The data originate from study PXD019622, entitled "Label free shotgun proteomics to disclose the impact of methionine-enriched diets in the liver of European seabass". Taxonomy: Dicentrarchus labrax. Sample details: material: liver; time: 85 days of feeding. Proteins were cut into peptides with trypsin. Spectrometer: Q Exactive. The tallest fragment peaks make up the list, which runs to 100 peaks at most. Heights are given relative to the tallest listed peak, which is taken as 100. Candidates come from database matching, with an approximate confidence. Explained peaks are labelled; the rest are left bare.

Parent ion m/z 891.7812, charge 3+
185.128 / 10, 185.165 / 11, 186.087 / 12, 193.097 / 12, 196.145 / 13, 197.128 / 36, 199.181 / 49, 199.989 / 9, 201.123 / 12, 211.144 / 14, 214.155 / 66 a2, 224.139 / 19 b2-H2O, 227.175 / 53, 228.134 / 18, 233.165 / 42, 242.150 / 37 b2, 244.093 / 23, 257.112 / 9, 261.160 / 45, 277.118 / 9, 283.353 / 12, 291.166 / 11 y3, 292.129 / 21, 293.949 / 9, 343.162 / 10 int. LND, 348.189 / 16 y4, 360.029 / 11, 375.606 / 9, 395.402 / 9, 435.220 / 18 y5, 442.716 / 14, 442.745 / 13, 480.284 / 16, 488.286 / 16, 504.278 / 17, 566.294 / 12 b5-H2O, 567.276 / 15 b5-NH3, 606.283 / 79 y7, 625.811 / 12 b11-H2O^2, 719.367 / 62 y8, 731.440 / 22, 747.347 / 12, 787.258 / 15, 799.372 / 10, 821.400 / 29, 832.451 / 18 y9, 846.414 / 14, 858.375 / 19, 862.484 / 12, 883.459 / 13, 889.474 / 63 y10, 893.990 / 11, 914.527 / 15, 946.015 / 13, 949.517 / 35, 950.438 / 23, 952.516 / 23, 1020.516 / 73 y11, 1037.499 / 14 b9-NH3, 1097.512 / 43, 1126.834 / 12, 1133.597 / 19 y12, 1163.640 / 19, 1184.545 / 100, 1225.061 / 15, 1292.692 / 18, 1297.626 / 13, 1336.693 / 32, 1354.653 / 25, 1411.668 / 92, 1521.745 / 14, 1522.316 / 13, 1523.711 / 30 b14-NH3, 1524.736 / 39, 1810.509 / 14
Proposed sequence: QILNDVSFHVDSGQIMGILGNSGSGK
Assignment confidence: 90%
Mods: none | Formula: C114H185N33O39S | Monoisotopic mass: 2672.3228 Da | Matched intensity: 32% | Bond coverage: 10 of 25 | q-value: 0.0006 | Protein: ATP-binding cassette sub-family G member 5 (abcg5, A0A8C4I6M4) | Organism: Dicentrarchus labrax